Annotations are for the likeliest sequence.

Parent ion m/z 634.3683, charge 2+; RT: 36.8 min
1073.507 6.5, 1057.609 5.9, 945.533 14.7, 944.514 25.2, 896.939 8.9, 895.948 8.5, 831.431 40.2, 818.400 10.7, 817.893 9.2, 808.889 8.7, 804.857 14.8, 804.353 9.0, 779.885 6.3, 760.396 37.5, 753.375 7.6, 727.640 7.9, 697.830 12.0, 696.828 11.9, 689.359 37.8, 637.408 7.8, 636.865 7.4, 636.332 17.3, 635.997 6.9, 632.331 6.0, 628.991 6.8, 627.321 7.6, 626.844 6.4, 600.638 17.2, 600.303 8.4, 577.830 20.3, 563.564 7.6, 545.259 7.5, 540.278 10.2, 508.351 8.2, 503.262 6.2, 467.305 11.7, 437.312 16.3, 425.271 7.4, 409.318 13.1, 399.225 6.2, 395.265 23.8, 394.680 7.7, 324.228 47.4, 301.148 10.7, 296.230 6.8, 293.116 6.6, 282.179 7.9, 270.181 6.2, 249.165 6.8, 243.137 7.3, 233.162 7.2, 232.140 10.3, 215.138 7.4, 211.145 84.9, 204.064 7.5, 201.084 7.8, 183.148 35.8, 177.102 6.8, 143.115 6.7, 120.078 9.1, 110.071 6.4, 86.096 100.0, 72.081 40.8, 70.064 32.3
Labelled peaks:
86.096  immonium L/I
211.145  b2
324.228  b3
831.431  y9
689.359  y7
760.396  y8
183.148  a2
70.064  immonium P
944.514  y10
395.265  int(PIIA)
577.830  y12++
437.312  b4
409.318  a4
232.140  y2
508.351  b5
215.138  int(IT)
296.230  a3
632.331  y6
1057.609  y11
Candidate: LPIIAAGGITEGR - secure, 99%
PTMs: none
Chemical formula: C56H98N16O17
Error: -5.9 ppm
Explained intensity: 57%
Bonds covered: 8 of 12
Protein: Dihydroorotate dehydrogenase (quinone) (pyrD, A0ABR6VE62)
Residues: 289-301
Neutral mass: 1266.722 Da
Residues whose order the peaks leave open: G8-E11, G12-R13

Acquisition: Material from Pseudomonas taiwanensis was analysed. Recorded for this sample: strain: VLB120; material: cells. The protein sample was treated with trypsin for digestion. Data were collected on 6550 iFunnel Q-TOF LC/MS.